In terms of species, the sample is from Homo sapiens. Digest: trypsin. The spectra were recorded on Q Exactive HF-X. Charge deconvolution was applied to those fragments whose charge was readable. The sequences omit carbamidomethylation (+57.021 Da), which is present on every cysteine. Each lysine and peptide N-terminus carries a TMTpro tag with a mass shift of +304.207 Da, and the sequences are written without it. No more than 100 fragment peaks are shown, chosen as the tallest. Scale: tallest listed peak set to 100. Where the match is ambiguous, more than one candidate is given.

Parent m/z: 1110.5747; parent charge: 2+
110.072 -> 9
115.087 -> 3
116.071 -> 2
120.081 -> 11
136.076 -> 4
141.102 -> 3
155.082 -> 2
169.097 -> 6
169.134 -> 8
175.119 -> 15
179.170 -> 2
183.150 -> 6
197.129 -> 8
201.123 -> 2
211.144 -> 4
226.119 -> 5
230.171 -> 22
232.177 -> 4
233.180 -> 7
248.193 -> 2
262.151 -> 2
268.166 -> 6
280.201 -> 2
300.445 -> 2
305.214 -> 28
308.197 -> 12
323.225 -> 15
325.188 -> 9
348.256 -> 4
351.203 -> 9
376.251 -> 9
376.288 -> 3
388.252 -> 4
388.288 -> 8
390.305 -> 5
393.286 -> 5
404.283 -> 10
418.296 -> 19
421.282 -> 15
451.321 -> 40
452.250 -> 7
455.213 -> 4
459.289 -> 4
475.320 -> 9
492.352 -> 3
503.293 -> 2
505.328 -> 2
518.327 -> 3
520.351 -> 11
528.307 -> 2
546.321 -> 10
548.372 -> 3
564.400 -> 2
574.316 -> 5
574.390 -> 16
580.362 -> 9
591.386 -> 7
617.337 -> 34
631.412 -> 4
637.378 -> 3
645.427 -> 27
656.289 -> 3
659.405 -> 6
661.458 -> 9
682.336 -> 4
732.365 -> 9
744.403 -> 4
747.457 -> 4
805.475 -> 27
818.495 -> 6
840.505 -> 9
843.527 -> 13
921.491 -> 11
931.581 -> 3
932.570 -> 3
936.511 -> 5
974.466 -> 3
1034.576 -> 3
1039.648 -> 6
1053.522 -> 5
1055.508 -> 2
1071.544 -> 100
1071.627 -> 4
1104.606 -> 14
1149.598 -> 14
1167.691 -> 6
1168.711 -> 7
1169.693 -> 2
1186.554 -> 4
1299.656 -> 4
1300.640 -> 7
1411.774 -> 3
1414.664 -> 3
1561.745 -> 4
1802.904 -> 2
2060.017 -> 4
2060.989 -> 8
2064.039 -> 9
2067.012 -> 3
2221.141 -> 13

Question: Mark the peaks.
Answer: 1071.544 y9, 617.337 y5, 305.214 whole tag, 175.119 y1, 1149.598 b8, 921.491 b6, 120.081 F immonium, 546.321 b3, 732.365 y6, 659.405 b4, 1053.522 y9-H2O, 1299.656 y11, 455.213 int DPLE, 1186.554 y10, 631.412 a4, 682.336 int PLEDNI, 1561.745 y13, 459.289 b2, 1034.576 b7, 518.327 a3, 1414.664 y12, 503.293 y4, 262.151 y2, 528.307 b3-H2O

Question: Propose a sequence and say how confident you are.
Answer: {"PGSIFDLDPLEDNIQSR": 0.99}

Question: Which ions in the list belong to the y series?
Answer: y1, y2, y4, y5, y6, y9, y10, y11, y12 and y13.

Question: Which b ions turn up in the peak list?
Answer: b2, b3, b4, b6, b7 and b8.

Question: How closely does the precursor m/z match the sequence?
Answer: Compared with the calculated m/z (1110.5770), the error amounts to -2.1 ppm.

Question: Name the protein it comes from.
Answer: Nebulette (NEBL, O76041), residues 848 to 864.